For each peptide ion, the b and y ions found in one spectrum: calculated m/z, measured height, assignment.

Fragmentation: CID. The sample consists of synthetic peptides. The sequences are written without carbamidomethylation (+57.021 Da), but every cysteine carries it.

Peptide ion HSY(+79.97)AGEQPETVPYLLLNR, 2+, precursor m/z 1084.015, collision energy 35
402.246 ... 5 = y3 / 468.128 ... 2 = b3 / 515.330 ... 5 = y4 / 539.165 ... 3 = b4 / 540.195 ... 3 = b9++
596.186 ... 2 = b5 / 628.414 ... 5 = y5 / 725.229 ... 10 = b6 / 770.311 ... 1 = b13++ / 791.477 ... 2 = y6
826.853 ... 1 = b14++ / 850.454 ... 1 = y15++ / 853.288 ... 36 = b7 / 888.530 ... 100 = y7 / 939.937 ... 2 = b16++
950.340 ... 2 = b8 / 971.969 ... 1 = y16++ / 987.599 ... 11 = y8 / 1015.485 ... 3 = y17++ / 1088.646 ... 2 = y9
1180.431 ... 3 = b10 / 1217.689 ... 3 = y10 / 1279.499 ... 24 = b11 / 1314.742 ... 64 = y11 / 1376.552 ... 1 = b12
1442.800 ... 15 = y12 / 1539.615 ... 2 = b13 / 1571.843 ... 3 = y13 / 1628.864 ... 5 = y14 / 1652.699 ... 5 = b14
1699.901 ... 6 = y15 / 1765.783 ... 3 = b15 / 1878.867 ... 2 = b16 / 1942.931 ... 3 = y16 / 1992.910 ... 2 = b17

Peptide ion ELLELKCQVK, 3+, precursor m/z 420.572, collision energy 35
147.113 ... 1 = y1 / 243.134 ... 8 = b2 / 331.686 ... 19 = y5++ / 388.228 ... 77 = y6++ / 443.739 ... 10 = b7++
452.750 ... 100 = y7++ / 509.292 ... 34 = y8++ / 534.270 ... 4 = y4

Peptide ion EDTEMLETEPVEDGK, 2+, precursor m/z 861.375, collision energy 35
319.161 ... 7 = y3 / 346.124 ... 2 = b3 / 448.204 ... 9 = y4 / 475.167 ... 5 = b4 / 547.272 ... 3 = y5
606.208 ... 8 = b5 / 644.325 ... 100 = y6 / 719.292 ... 22 = b6 / 739.340 ... 4 = y13++ / 773.368 ... 35 = y7
848.334 ... 14 = b7 / 874.415 ... 47 = y8 / 949.382 ... 13 = b8 / 1003.458 ... 71 = y9 / 1078.424 ... 24 = b9
1116.542 ... 40 = y10 / 1247.582 ... 16 = y11 / 1274.546 ... 4 = b11 / 1376.625 ... 3 = y12 / 1403.588 ... 5 = b12
1518.615 ... 3 = b13

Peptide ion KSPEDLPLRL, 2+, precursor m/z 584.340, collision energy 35
216.134 ... 8 = b2 / 288.203 ... 2 = y2 / 442.230 ... 2 = b4 / 476.777 ... 100 = y8++ / 498.340 ... 37 = y4
518.793 ... 13 = b9++ / 520.293 ... 31 = y9++ / 557.257 ... 24 = b5 / 611.424 ... 52 = y5 / 670.341 ... 5 = b6
726.451 ... 24 = y6 / 855.493 ... 9 = y7 / 880.477 ... 1 = b8 / 952.546 ... 98 = y8 / 1039.578 ... 45 = y9